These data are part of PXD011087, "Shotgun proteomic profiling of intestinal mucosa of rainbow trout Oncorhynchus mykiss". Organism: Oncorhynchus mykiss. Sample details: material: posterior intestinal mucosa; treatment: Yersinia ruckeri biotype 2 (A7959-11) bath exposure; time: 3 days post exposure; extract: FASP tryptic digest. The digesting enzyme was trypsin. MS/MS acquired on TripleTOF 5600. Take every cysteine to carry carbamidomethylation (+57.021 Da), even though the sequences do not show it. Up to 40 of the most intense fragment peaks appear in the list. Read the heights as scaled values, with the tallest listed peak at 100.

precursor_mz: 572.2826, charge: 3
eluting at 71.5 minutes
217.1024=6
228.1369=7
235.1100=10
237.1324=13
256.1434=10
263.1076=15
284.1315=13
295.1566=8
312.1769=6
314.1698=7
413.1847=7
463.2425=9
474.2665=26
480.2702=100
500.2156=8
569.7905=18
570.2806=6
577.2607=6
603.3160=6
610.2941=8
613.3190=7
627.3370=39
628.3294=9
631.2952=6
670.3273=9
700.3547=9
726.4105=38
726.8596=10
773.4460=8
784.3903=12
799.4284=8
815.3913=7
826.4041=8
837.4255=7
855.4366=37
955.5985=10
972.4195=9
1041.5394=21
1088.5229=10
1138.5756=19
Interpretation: FDLNSPWEVFPAHR [0.99]
Molecular formula: C81H111N21O21
Calculated mass: 1713.8263 Da
Cleavages seen: 11 of 13
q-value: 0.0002
Peak identities: y2 312.1769, y4 480.2702, y5 627.3370, y5++ 314.1698, y6 726.4105, y7 855.4366, y8 1041.5394, y9 1138.5756, y9++ 569.7905, y10++ 613.3190, y11++ 670.3273, y12++ 726.8596, y13++ 784.3903, b2 263.1076, b5 577.2607, b9 1088.5229, y2-NH3 295.1566, y4-NH3 463.2425, y7-H2O 837.4255, b8-NH3 972.4195, a2 235.1100, internal PWE 413.1847, internal SPWE 500.2156